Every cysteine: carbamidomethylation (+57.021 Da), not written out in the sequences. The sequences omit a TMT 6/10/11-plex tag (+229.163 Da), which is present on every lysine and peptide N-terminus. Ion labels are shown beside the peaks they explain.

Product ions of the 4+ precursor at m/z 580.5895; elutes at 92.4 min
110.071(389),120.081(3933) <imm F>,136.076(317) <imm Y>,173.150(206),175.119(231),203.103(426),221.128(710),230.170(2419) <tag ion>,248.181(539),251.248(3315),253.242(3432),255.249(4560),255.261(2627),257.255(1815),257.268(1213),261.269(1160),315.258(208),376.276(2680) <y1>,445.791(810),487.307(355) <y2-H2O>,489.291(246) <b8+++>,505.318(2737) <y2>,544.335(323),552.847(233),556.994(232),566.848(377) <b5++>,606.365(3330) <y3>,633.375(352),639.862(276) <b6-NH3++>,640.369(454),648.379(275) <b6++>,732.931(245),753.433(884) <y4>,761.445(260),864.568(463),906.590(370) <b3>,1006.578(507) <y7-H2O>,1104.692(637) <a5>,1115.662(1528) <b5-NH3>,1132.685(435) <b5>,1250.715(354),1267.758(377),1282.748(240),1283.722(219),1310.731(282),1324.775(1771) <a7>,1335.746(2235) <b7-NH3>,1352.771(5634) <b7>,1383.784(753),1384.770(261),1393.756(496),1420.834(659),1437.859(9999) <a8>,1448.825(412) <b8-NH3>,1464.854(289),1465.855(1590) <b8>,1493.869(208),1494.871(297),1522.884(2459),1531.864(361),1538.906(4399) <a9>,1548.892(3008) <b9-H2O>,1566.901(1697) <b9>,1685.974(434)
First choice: YKRPEYGLTFTEK, probability 99%
Modified residues: only the fixed ones
Chemical formula: C100[13C]12H174N21[15N]3O28
Precursor error: +2.0 ppm
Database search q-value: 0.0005
Order not fixed by the main ion series: Y1-R3, P4-E5

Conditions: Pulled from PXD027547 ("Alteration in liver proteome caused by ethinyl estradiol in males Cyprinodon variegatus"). The sample comes from Cyprinodon variegatus. Sample details: run type: fraction series; material: liver; sex: male; TMT mix: 5 ethinyl estradiol 100 ng/L pools and 5 solvent control (DMSO) pools; time: 7 days exposure. Enzyme used for proteolysis: trypsin. Analysis was carried out on LTQ Orbitrap Elite.